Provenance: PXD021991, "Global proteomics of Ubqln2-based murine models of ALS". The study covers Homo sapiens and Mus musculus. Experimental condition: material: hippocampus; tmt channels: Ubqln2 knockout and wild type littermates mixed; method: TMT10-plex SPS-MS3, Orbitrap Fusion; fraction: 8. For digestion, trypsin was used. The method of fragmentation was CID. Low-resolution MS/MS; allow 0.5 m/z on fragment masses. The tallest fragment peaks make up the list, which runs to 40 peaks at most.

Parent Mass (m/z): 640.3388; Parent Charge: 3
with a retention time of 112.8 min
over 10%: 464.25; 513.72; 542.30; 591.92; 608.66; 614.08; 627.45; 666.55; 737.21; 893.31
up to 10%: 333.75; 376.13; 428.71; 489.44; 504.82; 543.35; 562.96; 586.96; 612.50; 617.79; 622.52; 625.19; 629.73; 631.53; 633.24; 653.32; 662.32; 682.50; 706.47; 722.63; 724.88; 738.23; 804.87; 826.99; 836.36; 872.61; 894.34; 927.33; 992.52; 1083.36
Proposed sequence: (tmt)-GLAEAQGAVGVAPFC(cam)SR (prob. 0.90)
Elemental formula: C80[13C]4H136N23[15N]O25S | Theoretical neutral mass: 1917.9934 Da | Matched intensity: 78% | Bonds covered: 6 of 16 | Precursor neutral mass: 1917.995 Da | Order taken from the database: G1-A3, E4-A8, P13-R17
Identified fragments:
- 333.75: y5^2+
- 464.25: b8^2+
- 504.82: b9-H2O^2+
- 513.72: b9^2+
- 542.30: b10^2+
- 591.92: b11^2+
- 627.45: b12^2+
- 666.55: y5 or b13-H2O^2+
- 724.88: y14^2+
- 737.21: y6
- 738.23: y6 isotope
- 836.36: y7
- 893.31: y8
- 894.34: y8 isotope
- 927.33: b8
- 992.52: y9